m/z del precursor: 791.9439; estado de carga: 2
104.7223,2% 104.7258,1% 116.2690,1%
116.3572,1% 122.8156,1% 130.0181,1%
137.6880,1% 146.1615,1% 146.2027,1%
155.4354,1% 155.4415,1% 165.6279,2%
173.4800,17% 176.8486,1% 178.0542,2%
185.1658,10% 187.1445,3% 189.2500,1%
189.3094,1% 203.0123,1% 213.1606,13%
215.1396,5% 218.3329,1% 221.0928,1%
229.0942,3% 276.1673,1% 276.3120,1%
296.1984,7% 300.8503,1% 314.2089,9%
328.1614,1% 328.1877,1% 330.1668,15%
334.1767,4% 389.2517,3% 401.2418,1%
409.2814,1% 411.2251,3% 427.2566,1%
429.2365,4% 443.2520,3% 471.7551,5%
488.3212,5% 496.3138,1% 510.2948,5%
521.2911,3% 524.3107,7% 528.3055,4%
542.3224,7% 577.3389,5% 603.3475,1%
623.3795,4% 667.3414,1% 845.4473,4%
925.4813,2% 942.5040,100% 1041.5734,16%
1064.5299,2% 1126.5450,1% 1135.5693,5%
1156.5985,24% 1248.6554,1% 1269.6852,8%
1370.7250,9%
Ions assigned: y2 (276.1673), y3 (389.2517), y4 (488.3212), y5 (603.3475), y7 (845.4473), y8 (942.5040), y8++ (471.7551), y9 (1041.5734), y9++ (521.2911), y10 (1156.5985), y11 (1269.6852), y12 (1370.7250), b2 (213.1606), b3 (314.2089), b5 (542.3224), y8-NH3 (925.4813), b3-H2O (296.1984), b4-H2O (409.2814), b5-H2O (524.3107), b6-H2O (623.3795), a2 (185.1658), LT-CO internal (187.1445), LT internal (215.1396), LDV internal (328.1877), TLD internal (330.1668), TLDV internal (429.2365), LTLD internal (443.2520), PNQDVI internal (667.3414)
Candidates, best first:
1) VLTLDVPNQDVITR - 99%
Formula: C69H119N19O23; Monoisotopic mass: 1581.8726 Da; Explained intensity: 76%; Backbone bonds with an ion: 10 of 13; Protein: SPFH domain/Band 7 family protein (DVU_3355, Q725R9); Observed mass: 1581.873 Da; Stretches of unproven order: V1-L2, N8-Q9, T13-R14

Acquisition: organism=Nitratidesulfovibrio vulgaris str. Hildenborough. Conditions of this sample: strain: Hildenborough DSM 644; material: whole cell pellet; treatment: no sulfamethoxazole; dose: 0 µM; medium: hydrogen, acetate, sulfate; time: day 31, late stationary phase; extract: tryptic digest of crude extract. Enzyme used for proteolysis: trypsin. Fragmentation was carried out by HCD, with Orbitrap Fusion as the instrument.